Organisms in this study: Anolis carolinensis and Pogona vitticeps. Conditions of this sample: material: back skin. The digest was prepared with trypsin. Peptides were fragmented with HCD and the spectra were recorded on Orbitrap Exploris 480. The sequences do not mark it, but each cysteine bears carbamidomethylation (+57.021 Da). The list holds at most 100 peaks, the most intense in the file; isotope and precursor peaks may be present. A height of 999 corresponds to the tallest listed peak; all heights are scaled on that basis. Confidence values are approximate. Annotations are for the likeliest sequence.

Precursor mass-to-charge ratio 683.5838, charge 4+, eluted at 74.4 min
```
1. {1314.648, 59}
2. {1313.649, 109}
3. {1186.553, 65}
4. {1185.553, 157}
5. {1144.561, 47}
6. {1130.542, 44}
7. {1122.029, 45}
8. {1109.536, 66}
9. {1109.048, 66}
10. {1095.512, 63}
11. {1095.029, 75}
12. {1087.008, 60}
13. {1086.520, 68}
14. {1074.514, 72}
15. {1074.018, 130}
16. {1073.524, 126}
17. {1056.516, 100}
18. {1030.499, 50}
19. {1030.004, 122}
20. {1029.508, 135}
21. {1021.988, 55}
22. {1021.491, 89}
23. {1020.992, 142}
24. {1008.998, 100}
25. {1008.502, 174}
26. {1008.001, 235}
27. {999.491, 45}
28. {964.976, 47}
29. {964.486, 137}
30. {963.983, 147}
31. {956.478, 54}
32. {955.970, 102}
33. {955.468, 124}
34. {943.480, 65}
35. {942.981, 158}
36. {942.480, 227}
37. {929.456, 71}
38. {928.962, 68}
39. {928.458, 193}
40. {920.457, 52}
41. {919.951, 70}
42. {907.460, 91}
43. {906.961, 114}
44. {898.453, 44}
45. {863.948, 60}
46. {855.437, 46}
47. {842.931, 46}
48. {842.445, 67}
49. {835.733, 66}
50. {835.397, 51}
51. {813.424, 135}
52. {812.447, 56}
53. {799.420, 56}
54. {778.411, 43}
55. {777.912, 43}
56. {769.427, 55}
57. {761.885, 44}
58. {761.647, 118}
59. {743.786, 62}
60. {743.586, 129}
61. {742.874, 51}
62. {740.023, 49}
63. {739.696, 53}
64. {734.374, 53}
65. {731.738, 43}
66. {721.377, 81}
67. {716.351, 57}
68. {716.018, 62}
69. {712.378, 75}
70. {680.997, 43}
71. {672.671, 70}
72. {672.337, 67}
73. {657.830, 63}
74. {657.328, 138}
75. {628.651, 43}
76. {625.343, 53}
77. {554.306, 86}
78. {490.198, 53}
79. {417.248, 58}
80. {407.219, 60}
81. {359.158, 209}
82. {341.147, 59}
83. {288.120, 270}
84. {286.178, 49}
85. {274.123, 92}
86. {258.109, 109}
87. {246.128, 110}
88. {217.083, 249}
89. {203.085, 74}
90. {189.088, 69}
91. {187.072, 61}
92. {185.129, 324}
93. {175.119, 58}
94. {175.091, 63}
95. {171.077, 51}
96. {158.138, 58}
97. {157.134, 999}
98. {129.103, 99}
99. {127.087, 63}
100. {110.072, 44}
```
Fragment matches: -
Assignment: unassigned
Precursor neutral mass: 2730.306 Da